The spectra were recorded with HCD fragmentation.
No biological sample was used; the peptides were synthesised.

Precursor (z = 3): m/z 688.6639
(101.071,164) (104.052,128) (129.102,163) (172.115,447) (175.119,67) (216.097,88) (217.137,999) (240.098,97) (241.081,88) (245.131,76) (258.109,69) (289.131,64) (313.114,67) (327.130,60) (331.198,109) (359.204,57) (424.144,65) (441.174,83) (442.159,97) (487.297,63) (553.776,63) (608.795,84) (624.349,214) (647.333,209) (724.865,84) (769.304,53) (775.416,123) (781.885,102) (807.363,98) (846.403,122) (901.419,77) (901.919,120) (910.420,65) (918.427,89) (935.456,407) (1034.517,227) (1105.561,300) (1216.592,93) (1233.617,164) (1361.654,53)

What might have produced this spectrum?
MIQENSQQAVC(cam)KC(cam)RPSK (99%)

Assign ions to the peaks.
101.071 [imm(Q)], 104.052 [imm(M)], 129.102 [y1-H2O], 216.097 [internal SQ], 217.137 [a2], 240.098 [internal QE-H2O], 245.131 [b2], 258.109 [internal QE], 289.131 [internal C(cam)K], 331.198 [y3], 487.297 [y4], 608.795 [y10-NH3++], 647.333 [y5], 724.865 [y12++], 775.416 [y6], 781.885 [y13++], 846.403 [y14++], 901.419 [y15-H2O++], 901.919 [y15-NH3++], 910.420 [y15++], 918.427 [y7-NH3], 935.456 [y7], 1034.517 [y8], 1105.561 [y9], 1216.592 [y10-NH3], 1233.617 [y10], 1361.654 [y11]

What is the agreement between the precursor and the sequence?
Expected m/z 688.6643; deviation -0.6 ppm.

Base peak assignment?
m/z 217.137 is due to a2, that is, the first 2 residues (MI), charge 1+, minus CO.